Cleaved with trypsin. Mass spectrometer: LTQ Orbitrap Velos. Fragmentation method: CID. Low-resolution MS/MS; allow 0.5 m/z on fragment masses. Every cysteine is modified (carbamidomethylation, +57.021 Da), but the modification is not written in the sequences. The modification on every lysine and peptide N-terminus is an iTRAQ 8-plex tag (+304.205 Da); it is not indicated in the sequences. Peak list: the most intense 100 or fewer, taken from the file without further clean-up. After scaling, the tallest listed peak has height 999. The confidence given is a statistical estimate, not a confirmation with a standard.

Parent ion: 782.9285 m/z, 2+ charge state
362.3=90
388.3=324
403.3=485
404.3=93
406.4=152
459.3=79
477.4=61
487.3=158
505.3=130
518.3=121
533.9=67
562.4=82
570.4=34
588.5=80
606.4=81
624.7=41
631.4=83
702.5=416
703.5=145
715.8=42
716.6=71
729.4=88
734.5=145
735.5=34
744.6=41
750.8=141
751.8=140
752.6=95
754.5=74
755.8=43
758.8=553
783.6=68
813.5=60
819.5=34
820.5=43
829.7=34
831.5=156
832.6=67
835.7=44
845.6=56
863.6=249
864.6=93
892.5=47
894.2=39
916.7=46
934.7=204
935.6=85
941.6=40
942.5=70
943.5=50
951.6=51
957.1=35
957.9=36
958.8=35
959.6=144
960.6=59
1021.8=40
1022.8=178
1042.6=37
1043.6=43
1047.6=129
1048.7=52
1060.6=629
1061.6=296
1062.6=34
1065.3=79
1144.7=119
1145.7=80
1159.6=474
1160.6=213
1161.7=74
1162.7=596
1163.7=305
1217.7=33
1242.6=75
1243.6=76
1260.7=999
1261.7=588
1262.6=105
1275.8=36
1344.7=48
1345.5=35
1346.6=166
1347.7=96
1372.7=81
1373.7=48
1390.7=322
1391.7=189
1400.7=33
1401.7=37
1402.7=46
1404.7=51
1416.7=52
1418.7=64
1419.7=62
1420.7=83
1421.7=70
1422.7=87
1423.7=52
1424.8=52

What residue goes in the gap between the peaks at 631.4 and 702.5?
Delta = 71.1; match: alanine (A) (residue mass 71.0).

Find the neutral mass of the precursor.
Using (m/z − 1.00728) × 2, the mass is 1563.842 Da.

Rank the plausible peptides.
TVTQEALDLDR 0.99

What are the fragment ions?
{"1060.6": "y9", "1162.7": "b8", "403.3": "y3", "1159.6": "y10", "702.5": "y6", "1390.7": "b10", "1163.7": "b8+i", "1061.6": "y9+i", "863.6": "b5", "1160.6": "y10+i", "934.7": "b6", "1391.7": "b10+i", "487.3": "b2-H2O", "831.5": "y7", "406.4": "b1", "703.5": "y6+i", "734.5": "b4", "959.6": "y8", "505.3": "b2", "1047.6": "b7", "518.3": "y4", "1144.7": "b8-H2O", "404.3": "y3+i", "864.6": "b5+i", "935.6": "b6+i", "631.4": "y5", "606.4": "b3", "1372.7": "b10-H2O", "588.5": "b3-H2O", "716.6": "b4-H2O", "942.5": "y8-NH3", "832.6": "y7+i", "477.4": "a2", "813.5": "y7-H2O", "960.6": "y8+i", "845.6": "b5-H2O", "1048.7": "b7+i", "943.5": "y8-NH3+i", "1373.7": "b10-H2O+i", "916.7": "b6-H2O", "1043.6": "y9-NH3", "941.6": "y8-H2O", "1042.6": "y9-H2O", "1275.8": "b9", "735.5": "b4+i"}

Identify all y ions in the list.
y3, y4, y5, y6, y7, y8, y9 and y10.

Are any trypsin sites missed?
No, none.